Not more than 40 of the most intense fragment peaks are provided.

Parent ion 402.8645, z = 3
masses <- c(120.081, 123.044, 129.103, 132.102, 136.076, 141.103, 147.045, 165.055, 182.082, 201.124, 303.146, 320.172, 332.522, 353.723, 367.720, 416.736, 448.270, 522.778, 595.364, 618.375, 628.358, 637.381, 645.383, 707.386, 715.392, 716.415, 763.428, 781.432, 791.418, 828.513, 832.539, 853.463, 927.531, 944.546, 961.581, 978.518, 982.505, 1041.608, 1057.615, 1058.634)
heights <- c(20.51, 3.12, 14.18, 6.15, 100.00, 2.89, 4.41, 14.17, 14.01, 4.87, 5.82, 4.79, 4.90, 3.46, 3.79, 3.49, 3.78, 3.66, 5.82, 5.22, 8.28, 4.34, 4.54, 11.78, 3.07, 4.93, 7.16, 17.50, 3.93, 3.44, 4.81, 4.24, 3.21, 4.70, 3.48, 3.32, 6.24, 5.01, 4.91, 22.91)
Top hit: YRKPTYESY (0.90)
Monoisotopic mass: 1205.5717 Da | Precursor mass error: -0.0 ppm | Share of listed intensity explained: 39% | Cleavages seen: 3 of 8 | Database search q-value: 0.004 | Taxon: Homo sapiens | Neutral mass: 1205.572 Da | Order not shown by the fragments: Y1-R2, P4-S8
Matched peaks: 136.076 is imm Y, 182.082 is y1, 303.146 is b2-NH3, 320.172 is b2, 448.270 is b3, 628.358 is b5-H2O, 791.418 is b6-H2O

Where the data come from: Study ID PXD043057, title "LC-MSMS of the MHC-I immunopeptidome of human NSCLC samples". This sample is of Homo sapiens origin. Recorded for this sample: material: lung tumor tissue; clinical group: non-small cell lung carcinoma; extract: MHC class I immunoprecipitation (W6/32), eluted peptides. These are peptides measured without any protease digest. Spectra were acquired on orbitrap.